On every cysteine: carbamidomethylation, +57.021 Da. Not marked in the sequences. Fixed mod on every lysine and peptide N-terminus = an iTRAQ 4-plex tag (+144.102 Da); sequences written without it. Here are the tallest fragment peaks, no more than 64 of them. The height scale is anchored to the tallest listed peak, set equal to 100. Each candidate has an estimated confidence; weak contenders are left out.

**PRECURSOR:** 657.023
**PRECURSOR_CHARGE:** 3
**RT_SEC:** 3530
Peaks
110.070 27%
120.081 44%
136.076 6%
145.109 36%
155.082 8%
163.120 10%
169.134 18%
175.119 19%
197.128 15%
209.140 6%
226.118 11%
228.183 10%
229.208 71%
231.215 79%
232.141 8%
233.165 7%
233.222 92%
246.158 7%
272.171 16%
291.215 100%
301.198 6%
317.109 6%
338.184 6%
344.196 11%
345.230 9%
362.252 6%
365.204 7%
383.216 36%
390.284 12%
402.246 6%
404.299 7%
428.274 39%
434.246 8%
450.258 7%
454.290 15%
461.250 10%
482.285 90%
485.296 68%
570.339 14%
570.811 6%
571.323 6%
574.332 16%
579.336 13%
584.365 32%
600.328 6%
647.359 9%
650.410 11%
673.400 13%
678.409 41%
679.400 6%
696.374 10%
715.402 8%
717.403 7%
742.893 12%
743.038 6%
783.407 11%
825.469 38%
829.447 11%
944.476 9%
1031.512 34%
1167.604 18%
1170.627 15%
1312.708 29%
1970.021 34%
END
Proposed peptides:
  THVPVFISDNMVGHK, secure, 99%
Chemical formula: C83[13C]6H141N23[15N]2O23S
Calculated mass: 1968.0495 Da
Explained intensity: 54%
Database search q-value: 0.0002
Protein match: Small ribosomal subunit protein uS19 (rpsS, Q5F5T1)
Location: 56-70
Species: Neisseria gonorrhoeae
Neutral mass: 1968.047 Da
Stretches of unproven order: none
Peak labels: y1 291.215, y2 428.274, y3 485.296, y4 584.365, y5 715.402, y6 829.447, y7 944.476, y8 1031.512, b1 246.158, b2 383.216, b3 482.285, b4 579.336, b5 678.409, b6 825.469, b9^2 570.811, b12^2 742.893, b2-H2O 365.204, a3 454.290, a5 650.410, int(VP-CO) 169.134, int(VP) 197.128, int(SDN) 317.109, int(PVF) 344.196, immonium H 110.070, immonium F 120.081, intact tag 145.109

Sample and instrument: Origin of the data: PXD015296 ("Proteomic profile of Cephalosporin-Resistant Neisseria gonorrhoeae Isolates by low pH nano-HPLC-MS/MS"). The analysed material came from Neisseria gonorrhoeae. Experimental condition: material: cells; medium: GC agar; time: 20 h growth; extract: whole-cell lysate, tryptic peptides; itraq channels: reference strain ATCC 49226 (114) and three cephalosporin-resistant clinical isolates (115, 116, 117). Digestion protease: trypsin. Which instrument? Q Exactive.